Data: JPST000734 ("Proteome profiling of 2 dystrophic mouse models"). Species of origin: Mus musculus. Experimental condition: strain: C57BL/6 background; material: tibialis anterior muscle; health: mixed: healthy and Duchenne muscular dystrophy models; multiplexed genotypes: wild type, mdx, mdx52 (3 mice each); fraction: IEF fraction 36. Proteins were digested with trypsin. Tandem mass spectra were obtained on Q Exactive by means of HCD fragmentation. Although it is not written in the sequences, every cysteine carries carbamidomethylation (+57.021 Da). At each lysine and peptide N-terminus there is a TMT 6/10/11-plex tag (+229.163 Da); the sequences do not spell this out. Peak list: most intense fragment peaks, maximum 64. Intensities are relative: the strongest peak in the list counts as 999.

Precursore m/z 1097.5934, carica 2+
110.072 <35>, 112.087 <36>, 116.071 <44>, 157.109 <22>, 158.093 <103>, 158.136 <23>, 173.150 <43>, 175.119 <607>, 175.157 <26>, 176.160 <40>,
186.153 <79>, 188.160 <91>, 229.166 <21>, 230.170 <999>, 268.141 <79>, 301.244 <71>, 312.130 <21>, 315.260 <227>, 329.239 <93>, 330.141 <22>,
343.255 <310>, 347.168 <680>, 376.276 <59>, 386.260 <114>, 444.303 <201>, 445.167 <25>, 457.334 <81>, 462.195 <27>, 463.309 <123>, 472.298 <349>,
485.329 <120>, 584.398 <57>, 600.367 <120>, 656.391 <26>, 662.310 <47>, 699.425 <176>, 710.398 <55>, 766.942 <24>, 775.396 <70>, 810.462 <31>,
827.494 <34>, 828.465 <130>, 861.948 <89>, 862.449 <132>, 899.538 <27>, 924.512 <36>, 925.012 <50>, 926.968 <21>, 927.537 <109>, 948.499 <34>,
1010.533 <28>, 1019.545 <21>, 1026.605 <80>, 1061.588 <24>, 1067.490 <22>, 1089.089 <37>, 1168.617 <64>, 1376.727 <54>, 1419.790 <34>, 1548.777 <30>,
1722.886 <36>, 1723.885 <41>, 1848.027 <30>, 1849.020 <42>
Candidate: LEPSNKYEISIDGDR
Reliability: 99%
Chemical formula: C90[13C]8H158N22[15N]2O32
Intensity explained: 68%
Cleavages seen: 8 of 14
Source protein: Titin (Ttn, A2ASS6)
Residues the ladder does not order: P3-E8, G13-D14
Peak labels: 112.087 (imm. R-NH3) | 157.109 (y1-H2O) | 158.093 (y1-NH3) | 175.119 (y1) | 230.170 (tag ion) | 315.260 (a1) | 330.141 (y3-NH3) | 343.255 (b1) | 347.168 (y3) | 444.303 (a2) | 445.167 (y4-NH3) | 462.195 (y4) | 472.298 (b2) | 656.391 (int. PSNK) | 662.310 (y6) | 710.398 (b8^2) | 766.942 (b9^2) | 775.396 (y7) | 810.462 (b10^2) | 861.948 (y13^2) | 862.449 (y13^2 iso1) | 924.512 (b12^2) | 925.012 (b12^2 iso1) | 948.499 (int. PSNKYE) | 1010.533 (b14^2) | 1089.089 (p-NH3^2) | 1419.790 (b8) | 1722.886 (y13) | 1723.885 (y13 iso1) | 1848.027 (b12) | 1849.020 (b12 iso1)